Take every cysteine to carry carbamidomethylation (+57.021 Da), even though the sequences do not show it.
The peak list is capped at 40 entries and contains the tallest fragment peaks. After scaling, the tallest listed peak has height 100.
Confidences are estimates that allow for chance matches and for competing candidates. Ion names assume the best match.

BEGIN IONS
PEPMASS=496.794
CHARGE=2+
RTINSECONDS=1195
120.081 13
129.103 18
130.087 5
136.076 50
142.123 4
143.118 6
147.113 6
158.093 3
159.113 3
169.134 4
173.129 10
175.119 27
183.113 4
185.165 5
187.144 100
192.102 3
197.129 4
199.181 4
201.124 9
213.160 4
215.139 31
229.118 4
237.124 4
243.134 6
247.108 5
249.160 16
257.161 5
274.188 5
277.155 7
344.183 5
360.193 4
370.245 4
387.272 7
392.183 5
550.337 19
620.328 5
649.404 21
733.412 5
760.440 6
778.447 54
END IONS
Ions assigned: {"a2": 187.144, "y6": 778.447, "immonium Y": 136.076, "b2": 215.139, "y1": 175.119, "y5": 649.404, "y4": 550.337, "internal YL-CO": 249.160, "internal EV-CO": 201.124, "internal YL": 277.155, "y3": 387.272, "internal LE": 243.134, "y6-H2O": 760.440, "internal EVY": 392.183, "b3": 344.183, "internal LV-CO": 185.165, "y2": 274.188, "y2-NH3": 257.161, "internal LV": 213.160, "internal EV": 229.118, "b2-H2O": 197.129, "y3-NH3": 370.245, "y1-NH3": 158.093}
First choice: TLEVYLVR (confidence 99%)
Mods: none; Chemical formula: C46H77N11O13; Calculated monoisotopic mass: 991.5702 Da; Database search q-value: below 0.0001; Protein match: Ubiquitin carboxyl-terminal hydrolase 15 (USP15, Q9Y4E8); Order not fixed by the main ion series: T1-L2

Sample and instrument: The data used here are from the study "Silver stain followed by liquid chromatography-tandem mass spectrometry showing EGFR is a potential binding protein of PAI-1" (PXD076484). The sample comes from Homo sapiens. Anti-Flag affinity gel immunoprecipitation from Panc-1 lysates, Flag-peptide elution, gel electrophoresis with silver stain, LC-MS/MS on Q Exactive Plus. Sample conditions: strain: Panc-1; material: pancreatic ductal adenocarcinoma cells; treatment: pull-down with bait Flag-PAI-1; extract: anti-Flag immunoprecipitate. Peptides were produced with trypsin as the protease. Instrument: Q Exactive Plus, HCD.